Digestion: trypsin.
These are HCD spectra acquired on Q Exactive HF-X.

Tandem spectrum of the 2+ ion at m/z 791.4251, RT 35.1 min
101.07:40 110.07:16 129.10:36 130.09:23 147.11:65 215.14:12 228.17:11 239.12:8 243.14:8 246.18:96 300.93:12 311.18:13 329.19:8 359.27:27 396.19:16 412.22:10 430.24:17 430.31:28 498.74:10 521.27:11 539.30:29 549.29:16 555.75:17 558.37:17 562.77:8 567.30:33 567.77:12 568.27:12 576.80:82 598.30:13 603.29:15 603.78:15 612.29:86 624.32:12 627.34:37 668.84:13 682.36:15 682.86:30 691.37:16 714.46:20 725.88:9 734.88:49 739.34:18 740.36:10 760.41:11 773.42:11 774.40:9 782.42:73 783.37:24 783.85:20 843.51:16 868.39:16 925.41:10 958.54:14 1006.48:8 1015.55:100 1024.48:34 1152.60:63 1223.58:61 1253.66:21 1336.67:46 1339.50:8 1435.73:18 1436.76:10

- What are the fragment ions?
  y(1) = 147.11, y(2) = 246.18, y(3) = 359.27, y(4) = 430.31, y(5) = 558.37, y(7) = 714.46, y(8) = 843.51, y(9) = 958.54, y(10) = 1015.55, y(11) = 1152.60, y(12) = 1253.66, y(12)^2+ = 627.34, y(13)^2+ = 691.37, y(14)^2+ = 734.88, b(3) = 329.19, b(4) = 430.24, b(5) = 567.30, b(6) = 624.32, b(7) = 739.34, b(8) = 868.39, b(9) = 925.41, b(10) = 1024.48, b(12) = 1223.58, b(12)^2+ = 612.29, b(13) = 1336.67, b(13)^2+ = 668.84, b(14) = 1435.73, y(1)-H2O = 129.10, y(1)-NH3 = 130.09, y(2)-H2O = 228.17, y(13)-H2O^2+ = 682.36, y(13)-NH3^2+ = 682.86, y(14)-H2O^2+ = 725.88, b(3)-H2O = 311.18, b(4)-H2O = 412.22, b(5)-H2O = 549.29, b(11)-H2O^2+ = 567.77, b(12)-H2O^2+ = 603.29, b(12)-NH3^2+ = 603.78, a(5) = 539.30, precursor-H2O^2+ = 782.42, internal TH = 239.12, Q immonium = 101.07, H immonium = 110.07, b(11)-H2O^2+ 13C = 568.27

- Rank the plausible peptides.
  LSQTHGDEGVQAIVK
P(correct): 99%
Close rivals: n/a

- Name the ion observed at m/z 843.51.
  mz=843.51; ion=y(8); description=the last 8 residues (EGVQAIVK), charge 1+

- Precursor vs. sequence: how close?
  The m/z calculates to 791.4152, so the error is +12.5 ppm.

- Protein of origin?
  NAD(P)-dependent oxidoreductase (KII88_04755, A0AB35FZB0, Leuconostoc gelidum), residues 267 to 281; it is shared, with other genes numbering 1.